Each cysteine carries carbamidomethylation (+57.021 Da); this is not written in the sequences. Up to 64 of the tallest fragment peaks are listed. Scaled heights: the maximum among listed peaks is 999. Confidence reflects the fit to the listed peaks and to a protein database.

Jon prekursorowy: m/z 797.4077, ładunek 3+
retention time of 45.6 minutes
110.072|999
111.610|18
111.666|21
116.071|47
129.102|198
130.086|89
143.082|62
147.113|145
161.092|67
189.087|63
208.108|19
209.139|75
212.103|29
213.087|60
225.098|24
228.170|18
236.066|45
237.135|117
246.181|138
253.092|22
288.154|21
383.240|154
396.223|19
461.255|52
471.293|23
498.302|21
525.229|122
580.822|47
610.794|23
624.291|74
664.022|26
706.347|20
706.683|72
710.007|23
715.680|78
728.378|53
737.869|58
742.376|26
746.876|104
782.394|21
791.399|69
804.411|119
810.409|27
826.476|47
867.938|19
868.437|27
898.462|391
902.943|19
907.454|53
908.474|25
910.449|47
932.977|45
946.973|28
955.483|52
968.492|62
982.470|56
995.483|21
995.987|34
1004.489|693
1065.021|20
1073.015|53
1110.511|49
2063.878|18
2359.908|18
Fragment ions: 147.113 (y1) | 246.181 (y2) | 383.240 (y3) | 810.409 (y8) | 907.454 (y9) | 746.876 (y14 2+) | 189.087 (b2) | 898.462 (b8) | 742.376 (b13 2+) | 867.938 (b16 2+) | 946.973 (b18 2+) | 1004.489 (b19 2+) | 1073.015 (b20 2+) | 129.102 (y1-H2O) | 130.086 (y1-NH3) | 228.170 (y2-H2O) | 737.869 (y14-H2O 2+) | 782.394 (b14-NH3 2+) | 902.943 (b17-NH3 2+) | 995.483 (b19-H2O 2+) | 161.092 (a2) | 791.399 (prec-H2O 3+) | 209.139 (int(HV-CO)) | 213.087 (int(PD)) | 225.098 (int(DH-CO)) | 237.135 (int(HV)) | 253.092 (int(DH)) | 498.302 (int(DLLR)) | 525.229 (int(PPGSAD)) | 110.072 (immonium H) | 868.437 (b16 2+ isotope) | 995.987 (b19-H2O 2+ isotope)
Possible identities:
  STPDLLRDQRETAPPGSADHVK	0.90
Error: +1.1 ppm
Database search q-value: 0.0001
Protein's organism: Mus musculus
Observed mass: 2389.201 Da

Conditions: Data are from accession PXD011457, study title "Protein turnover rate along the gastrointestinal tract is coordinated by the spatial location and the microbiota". Sampled organism(s): Mus musculus. The sample: fraction: SAX fraction pH 11. The digesting enzyme was trypsin. Acquired with HCD fragmentation.